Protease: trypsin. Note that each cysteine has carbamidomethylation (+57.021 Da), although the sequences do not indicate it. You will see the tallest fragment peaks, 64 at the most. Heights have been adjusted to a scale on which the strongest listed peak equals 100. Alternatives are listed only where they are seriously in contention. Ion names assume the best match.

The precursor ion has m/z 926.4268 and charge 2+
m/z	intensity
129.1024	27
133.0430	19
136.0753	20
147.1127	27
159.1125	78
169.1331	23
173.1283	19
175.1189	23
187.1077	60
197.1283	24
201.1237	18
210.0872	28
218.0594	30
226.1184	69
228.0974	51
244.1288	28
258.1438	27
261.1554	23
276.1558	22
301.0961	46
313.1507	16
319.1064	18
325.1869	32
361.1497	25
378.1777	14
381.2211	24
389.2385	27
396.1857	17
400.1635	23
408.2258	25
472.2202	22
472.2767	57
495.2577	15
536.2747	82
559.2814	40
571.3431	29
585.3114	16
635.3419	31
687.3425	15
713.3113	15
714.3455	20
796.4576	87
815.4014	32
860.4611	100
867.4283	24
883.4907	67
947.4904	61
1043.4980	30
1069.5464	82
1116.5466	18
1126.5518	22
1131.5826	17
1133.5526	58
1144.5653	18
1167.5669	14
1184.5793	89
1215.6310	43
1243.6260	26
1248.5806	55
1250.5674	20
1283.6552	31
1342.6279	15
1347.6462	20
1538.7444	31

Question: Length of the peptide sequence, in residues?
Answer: Residues: 17.

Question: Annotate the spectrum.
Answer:
mz,ion
147.1127,y1
276.1558,y2
389.2385,y3
536.2747,y4
635.3419,y5
860.4611,y7
947.4904,y8
1133.5526,y10
1248.5806,y11
1347.6462,y12
187.1077,b2
244.1288,b3
129.1024,y1-H2O
258.1438,y2-H2O
472.2767,y4-CH4SO
571.3431,y5-CH4SO
796.4576,y7-CH4SO
883.4907,y8-CH4SO
1069.5464,y10-CH4SO
1184.5793,y11-CH4SO
1283.6552,y12-CH4SO
226.1184,b3-H2O
159.1125,a2
301.0961,internal-GCT-H2O
313.1507,internal-SPQ
319.1064,internal-GCT
325.1869,internal-PQV
472.2202,internal-PQVM(ox)
714.3455,internal-PQVM(ox)IE
133.0430,imm C(cam)

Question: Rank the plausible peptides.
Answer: SVGCTVDGESPQVM(ox)IEK (0.99)

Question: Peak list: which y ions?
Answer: y1, y2, y3, y4, y5, y7, y8, y10, y11 and y12.

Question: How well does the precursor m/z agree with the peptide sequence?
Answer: Using the theoretical m/z of 926.4268, one obtains an error of 0.0 ppm.